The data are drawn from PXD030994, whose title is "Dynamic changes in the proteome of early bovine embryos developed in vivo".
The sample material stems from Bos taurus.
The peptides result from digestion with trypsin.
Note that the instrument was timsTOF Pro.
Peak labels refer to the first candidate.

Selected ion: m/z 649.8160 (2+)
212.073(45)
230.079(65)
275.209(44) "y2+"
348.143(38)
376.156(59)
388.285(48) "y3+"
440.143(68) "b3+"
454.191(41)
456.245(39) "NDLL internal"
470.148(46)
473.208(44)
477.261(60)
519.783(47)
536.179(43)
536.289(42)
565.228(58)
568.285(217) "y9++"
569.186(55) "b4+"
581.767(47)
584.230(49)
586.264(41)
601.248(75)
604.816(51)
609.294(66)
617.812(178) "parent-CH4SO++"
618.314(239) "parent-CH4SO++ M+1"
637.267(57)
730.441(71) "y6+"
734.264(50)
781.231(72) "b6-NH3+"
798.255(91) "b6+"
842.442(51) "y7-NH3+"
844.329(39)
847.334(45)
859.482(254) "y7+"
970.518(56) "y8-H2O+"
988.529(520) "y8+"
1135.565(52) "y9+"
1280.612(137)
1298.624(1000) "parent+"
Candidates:
1. YM[+15.9949]EENDLLKK (confident)
Modifications: oxidation on M2
Molecular formula: C56H91N13O20S
Calculated mass: 1297.6224 Da
Error: -3.8 ppm
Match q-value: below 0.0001
Observed mass: 1297.617 Da